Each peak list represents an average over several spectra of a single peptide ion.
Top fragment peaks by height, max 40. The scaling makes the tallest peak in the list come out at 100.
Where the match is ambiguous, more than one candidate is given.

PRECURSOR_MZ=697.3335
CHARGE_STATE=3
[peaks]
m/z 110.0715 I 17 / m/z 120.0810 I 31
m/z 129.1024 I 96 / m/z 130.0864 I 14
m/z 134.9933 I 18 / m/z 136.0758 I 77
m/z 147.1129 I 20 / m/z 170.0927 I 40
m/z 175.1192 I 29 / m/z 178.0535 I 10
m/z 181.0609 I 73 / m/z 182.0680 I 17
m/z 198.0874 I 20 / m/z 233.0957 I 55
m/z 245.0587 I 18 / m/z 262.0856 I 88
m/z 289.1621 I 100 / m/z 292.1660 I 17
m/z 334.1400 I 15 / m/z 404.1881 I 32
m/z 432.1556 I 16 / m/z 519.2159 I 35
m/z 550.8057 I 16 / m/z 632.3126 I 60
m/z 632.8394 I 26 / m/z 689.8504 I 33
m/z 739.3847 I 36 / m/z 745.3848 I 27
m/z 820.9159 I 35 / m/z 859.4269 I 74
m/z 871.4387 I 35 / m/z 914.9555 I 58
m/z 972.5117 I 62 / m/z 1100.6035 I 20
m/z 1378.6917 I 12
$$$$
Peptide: NM[Oxidation]STYVDYKINLLDDNR
Estimated probability: 0.99
Molecular formula: C89H140N24O32S; Bonds covered: 13 of 16
Fragment annotation:
  175.12 y1+
  289.16 y2+
  404.19 y3+
  519.22 y4+
  745.38 y6+
  859.43 y7+
  972.51 y8+
  1100.60 y9+
  550.81 y9++
  1378.69 y11+
  689.85 y11++
  739.38 y12++
  820.92 y13++
  871.44 y14++
  914.96 y15++
  262.09 b2+
  198.09 b2-CH4SO+
  245.06 b2-NH3+
  432.16 b4-H2O+
  292.17 int. YK
  136.08 imm(Y)

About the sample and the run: The sample derives from Escherichia coli. Fragmentation method: HCD.